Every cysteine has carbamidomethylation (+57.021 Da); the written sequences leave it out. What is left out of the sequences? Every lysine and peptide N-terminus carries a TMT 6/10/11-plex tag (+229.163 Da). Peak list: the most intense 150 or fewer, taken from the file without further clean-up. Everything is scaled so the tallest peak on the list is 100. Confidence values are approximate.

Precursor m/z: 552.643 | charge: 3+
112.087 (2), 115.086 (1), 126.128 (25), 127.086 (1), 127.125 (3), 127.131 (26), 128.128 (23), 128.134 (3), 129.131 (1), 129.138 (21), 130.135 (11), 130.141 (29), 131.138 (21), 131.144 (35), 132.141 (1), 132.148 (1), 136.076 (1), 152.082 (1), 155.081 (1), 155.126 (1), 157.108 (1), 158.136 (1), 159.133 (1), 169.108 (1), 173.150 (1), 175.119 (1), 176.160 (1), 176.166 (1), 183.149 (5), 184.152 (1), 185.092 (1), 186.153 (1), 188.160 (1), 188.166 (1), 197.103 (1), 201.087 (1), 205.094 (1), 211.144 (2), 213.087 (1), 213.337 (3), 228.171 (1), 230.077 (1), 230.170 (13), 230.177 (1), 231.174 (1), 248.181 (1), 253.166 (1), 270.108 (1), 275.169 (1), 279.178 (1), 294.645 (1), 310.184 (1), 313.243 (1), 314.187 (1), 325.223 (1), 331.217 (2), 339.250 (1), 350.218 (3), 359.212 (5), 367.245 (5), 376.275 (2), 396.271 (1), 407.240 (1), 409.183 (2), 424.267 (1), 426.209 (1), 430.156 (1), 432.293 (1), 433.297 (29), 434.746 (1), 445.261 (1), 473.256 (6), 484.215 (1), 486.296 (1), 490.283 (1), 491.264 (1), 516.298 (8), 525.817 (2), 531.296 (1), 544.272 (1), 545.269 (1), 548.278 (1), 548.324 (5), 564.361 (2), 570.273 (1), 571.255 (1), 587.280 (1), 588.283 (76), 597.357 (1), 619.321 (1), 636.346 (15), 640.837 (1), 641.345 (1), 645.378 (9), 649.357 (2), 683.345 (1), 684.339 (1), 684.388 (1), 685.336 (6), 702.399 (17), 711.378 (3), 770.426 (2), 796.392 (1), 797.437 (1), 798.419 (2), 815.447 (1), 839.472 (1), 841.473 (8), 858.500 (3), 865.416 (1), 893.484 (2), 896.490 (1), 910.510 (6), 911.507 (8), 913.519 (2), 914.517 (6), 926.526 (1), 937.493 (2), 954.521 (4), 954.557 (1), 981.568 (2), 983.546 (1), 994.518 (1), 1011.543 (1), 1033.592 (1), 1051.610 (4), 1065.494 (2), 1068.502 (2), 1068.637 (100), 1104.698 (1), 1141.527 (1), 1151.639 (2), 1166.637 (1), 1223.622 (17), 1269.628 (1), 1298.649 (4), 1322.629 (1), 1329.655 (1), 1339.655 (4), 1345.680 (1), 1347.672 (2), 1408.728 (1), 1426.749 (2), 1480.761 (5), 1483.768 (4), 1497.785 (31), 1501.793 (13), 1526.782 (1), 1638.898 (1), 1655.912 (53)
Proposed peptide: ENDPIRGPDGK
Confidence: 99%
Mods: only the fixed ones
Formula: C65[13C]8H120N18[15N]2O23
Calculated monoisotopic mass: 1654.9044 Da
Source protein: Serine protease inhibitor Kazal-type 5 (SPINK5, Q9NQ38)
Protein positions: 314-324
Taxon: Homo sapiens
Interpreted peaks: 376.275 y1, 433.297 y2, 548.324 y3, 645.378 y4, 702.399 y5, 858.500 y6, 486.296 y7 2+, 1068.637 y8, 649.357 y10 2+, 359.212 b1, 473.256 b2, 588.283 b3, 685.336 b4, 798.419 b5, 954.521 b6, 1011.543 b7, 1223.622 b9, 531.296 y3-NH3, 314.187 y4-H2O 2+, 684.388 y5-H2O, 841.473 y6-NH3, 954.557 y7-NH3, 1051.610 y8-NH3, 525.817 y8-H2O 2+, 1166.637 y9-NH3, 570.273 b3-H2O, 571.255 b3-NH3, 937.493 b6-NH3, 994.518 b7-NH3, 331.217 a1, 445.261 a2, 770.426 a5, 926.526 a6, 983.546 a7, 1655.912 parent, 127.086 int GP-CO, 155.081 int GP, 183.149 int PI-CO, 185.092 int DP-CO, 211.144 int PI, 213.087 int DP, 230.077 int ND, 270.108 int GPD, 367.245 int PIR, 424.267 int PIRG, 426.209 int RGPD, 636.346 int PIRGPD, 112.087 immonium R-NH3, 230.170 whole tag, 126.128 reporter ion, 127.125 reporter ion, 127.131 reporter ion, 128.128 reporter ion, 128.134 reporter ion, 129.131 reporter ion, 129.138 reporter ion, 130.135 reporter ion, 130.141 reporter ion, 131.138 reporter ion, 131.144 reporter ion, 132.141 reporter ion isotope, 132.148 reporter ion isotope, 184.152 int PI-CO isotope, 231.174 whole tag isotope

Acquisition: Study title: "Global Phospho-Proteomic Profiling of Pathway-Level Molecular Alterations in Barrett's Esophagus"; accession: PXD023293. Sample: Homo sapiens. Sample details: material: esophageal biopsy; multiplexed: Barrett's esophagus, paired adjacent normal and non-Barrett's control biopsies. The protein sample was treated with trypsin for digestion. Spectra were acquired on Q Exactive HF-X. Multiply charged fragments may be listed at their singly charged m/z, since the data were charge-deconvoluted.